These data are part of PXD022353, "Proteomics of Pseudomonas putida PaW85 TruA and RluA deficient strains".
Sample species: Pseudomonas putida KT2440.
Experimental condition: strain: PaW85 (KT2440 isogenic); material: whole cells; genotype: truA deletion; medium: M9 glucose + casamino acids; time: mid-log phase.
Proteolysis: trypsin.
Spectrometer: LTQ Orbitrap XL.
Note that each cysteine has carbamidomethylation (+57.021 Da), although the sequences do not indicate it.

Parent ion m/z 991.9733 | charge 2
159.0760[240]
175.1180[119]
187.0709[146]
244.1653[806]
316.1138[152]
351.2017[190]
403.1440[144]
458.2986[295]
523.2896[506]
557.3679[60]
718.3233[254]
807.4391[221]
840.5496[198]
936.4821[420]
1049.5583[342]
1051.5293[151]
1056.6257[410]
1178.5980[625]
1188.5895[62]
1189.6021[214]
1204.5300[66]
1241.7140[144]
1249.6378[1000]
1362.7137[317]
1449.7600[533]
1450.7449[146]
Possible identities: {"N[Deamidated]AESMSLAEIENGIATFGK": 0.95}
Formula: C84H135N21O32S | Monoisotopic mass: 1981.9303 Da | Precursor mass error: +0.9 ppm | Intensity explained: 62% | Bonds covered: 12 of 18 | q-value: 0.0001 | Source protein: Dihydrolipoyllysine-residue succinyltransferase component of 2-oxoglutarate dehydrogenase complex (sucB, Q88FB0) | Location: 288-306 | Measured neutral mass: 1981.932 Da | Order taken from the database: N1-A2, N12-I14, A15-T16, F17-K19
Fragment ions:
a2	159.0760
b2	187.0709
b3	316.1138
y3	351.2017
b4	403.1440
y5	523.2896
y8	807.4391
y9	936.4821
y10	1049.5583
y11	1178.5980
y12	1249.6378
y13	1362.7137
y14	1449.7600